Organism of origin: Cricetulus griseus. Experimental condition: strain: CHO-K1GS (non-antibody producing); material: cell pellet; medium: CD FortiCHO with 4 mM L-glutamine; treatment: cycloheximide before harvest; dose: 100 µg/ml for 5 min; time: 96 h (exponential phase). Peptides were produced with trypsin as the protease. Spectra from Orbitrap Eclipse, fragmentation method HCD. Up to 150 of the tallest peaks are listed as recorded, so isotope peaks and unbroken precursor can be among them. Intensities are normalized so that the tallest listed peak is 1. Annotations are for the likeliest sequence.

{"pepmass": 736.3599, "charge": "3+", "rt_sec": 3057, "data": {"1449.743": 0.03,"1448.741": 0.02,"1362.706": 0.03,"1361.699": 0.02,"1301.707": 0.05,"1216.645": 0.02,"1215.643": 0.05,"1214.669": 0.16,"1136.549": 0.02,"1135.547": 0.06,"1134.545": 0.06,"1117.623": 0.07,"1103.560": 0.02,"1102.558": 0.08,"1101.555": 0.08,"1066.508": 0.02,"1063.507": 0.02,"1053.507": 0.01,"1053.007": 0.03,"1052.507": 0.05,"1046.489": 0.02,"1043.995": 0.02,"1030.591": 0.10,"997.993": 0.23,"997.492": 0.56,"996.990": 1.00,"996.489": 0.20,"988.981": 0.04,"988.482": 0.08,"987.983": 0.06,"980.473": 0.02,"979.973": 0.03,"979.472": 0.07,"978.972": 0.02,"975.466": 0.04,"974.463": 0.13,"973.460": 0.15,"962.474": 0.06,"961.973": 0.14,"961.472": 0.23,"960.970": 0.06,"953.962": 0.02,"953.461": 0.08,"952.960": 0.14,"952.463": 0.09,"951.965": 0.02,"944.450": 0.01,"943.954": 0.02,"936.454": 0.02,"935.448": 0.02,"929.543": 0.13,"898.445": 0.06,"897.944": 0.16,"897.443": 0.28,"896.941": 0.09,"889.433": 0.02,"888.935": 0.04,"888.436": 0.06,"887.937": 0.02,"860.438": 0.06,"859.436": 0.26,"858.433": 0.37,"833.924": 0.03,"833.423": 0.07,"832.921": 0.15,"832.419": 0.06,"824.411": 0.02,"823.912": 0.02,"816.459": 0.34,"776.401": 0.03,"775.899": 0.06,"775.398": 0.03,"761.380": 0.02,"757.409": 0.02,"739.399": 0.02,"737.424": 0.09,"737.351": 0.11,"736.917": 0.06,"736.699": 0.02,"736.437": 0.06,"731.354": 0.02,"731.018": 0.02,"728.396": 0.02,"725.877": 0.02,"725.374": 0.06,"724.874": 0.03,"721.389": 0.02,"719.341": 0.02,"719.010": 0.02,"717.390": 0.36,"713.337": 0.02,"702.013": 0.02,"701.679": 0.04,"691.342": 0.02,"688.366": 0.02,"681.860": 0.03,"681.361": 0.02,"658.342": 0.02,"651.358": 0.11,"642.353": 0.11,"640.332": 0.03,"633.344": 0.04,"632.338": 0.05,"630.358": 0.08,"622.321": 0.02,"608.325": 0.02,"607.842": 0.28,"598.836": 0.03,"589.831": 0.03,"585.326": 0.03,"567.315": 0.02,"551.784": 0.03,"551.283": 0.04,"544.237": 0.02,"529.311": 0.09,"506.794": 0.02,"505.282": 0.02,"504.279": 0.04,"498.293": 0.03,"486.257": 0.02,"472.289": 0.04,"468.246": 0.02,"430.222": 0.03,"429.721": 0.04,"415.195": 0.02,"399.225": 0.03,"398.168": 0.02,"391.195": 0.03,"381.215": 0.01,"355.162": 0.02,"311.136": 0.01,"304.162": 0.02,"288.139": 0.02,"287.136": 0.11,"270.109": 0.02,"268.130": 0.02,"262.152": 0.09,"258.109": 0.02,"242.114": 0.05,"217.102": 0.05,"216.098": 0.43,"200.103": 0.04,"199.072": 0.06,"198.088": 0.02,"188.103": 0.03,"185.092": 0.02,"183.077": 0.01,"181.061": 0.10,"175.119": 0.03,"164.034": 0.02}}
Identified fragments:
175.119 y1
188.103 a2
198.088 b2-H2O
199.072 b2-NH3
216.098 b2
217.102 b2+i
262.152 y2
270.109 b3-NH3
287.136 b3
288.139 b3+i
355.162 PEQ internal
391.195 y3
398.168 b4-NH3
415.195 b4
429.721 y7²⁺
430.222 y7²⁺+i
468.246 PEQI internal
504.279 y4
505.282 y4+i
544.237 b5
551.283 y9²⁺
551.784 y9²⁺+i
632.338 y5
681.361 y11²⁺
681.860 y11²⁺+i
724.874 y12²⁺
761.380 y6
775.398 y13²⁺
775.899 y13²⁺+i
776.401 y13²⁺+2i
823.912 y14-NH3²⁺
824.411 y14-NH3²⁺+i
832.419 y14²⁺
858.433 y7
859.436 y7+i
860.438 y7+2i
887.937 y15-H2O²⁺
888.436 y15-NH3²⁺
888.935 y15-NH3²⁺+i
889.433 y15-NH3²⁺+2i
896.941 y15²⁺
951.965 y16-H2O²⁺
952.463 y16-NH3²⁺
952.960 y16-NH3²⁺+i
953.461 y16-NH3²⁺+2i
953.962 y16-NH3²⁺+3i
960.970 y16²⁺
973.460 y8
974.463 y8+i
975.466 y8+2i
987.983 y17-NH3²⁺
988.482 y17-NH3²⁺+i
988.981 y17-NH3²⁺+2i
996.489 y17²⁺
1101.555 y9
1102.558 y9+i
1103.560 y9+2i
1361.699 y11
1362.706 y11+i
1448.741 y12
Interpretation: SQAQENTSFLKDPEQIESR (prob. 99%)
Elemental formula: C92H147N27O36; Calculated mass: 2206.0502 Da; Error: +3.5 ppm; Matched intensity: 36%; Bonds covered: 16 of 18; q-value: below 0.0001; Measured neutral mass: 2206.058 Da; Stretches of unproven order: S1-Q2, F9-L10